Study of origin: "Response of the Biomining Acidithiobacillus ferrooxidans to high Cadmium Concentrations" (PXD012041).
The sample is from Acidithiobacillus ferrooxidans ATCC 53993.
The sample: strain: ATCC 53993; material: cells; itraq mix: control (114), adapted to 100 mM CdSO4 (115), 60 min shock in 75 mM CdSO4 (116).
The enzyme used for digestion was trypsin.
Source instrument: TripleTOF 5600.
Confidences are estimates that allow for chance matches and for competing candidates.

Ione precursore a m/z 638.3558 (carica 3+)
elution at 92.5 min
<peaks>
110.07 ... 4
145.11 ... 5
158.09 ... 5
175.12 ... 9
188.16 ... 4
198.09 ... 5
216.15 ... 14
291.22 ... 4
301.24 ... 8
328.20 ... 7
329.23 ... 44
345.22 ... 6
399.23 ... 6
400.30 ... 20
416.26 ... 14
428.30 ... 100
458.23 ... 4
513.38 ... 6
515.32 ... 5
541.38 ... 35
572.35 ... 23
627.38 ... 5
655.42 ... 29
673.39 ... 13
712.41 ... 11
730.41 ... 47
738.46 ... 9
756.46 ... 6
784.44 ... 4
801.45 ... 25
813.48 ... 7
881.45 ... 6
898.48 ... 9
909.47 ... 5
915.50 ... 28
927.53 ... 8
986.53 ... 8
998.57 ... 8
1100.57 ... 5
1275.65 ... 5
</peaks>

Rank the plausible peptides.
(itraq4)-ALVINTGNANAGTGVAGLR
Posterior probability: 99%
Not ruled out: none close

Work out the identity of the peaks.
b3+	428.30
y8+	730.41
b2+	329.23
b4+	541.38
b5+	655.42
y10+	915.50
y9+	801.45
y6+	572.35
a3+	400.30
b1+	216.15
y4+	416.26
y7+	673.39
y8-H2O+	712.41
y10-NH3+	898.48
y1+	175.12
b6-H2O+	738.46
b8+	927.53
y11+	986.53
a2+	301.24
b9+	998.57
b7+	813.48
y3-NH3+	328.20
b6+	756.46
a4+	513.38
y3+	345.22
y4-NH3+	399.23
y1-NH3+	158.09
y12+	1100.57
cleaved tag	145.11
y5+	515.32
y9-NH3+	784.44

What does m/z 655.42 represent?
You are looking at b5+ at m/z 655.42, which corresponds to the first 5 residues (ALVIN), charge 1+.

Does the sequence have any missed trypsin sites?
No missed sites.

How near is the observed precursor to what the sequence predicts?
The calculated m/z is 638.3610, so the error is -8.2 ppm.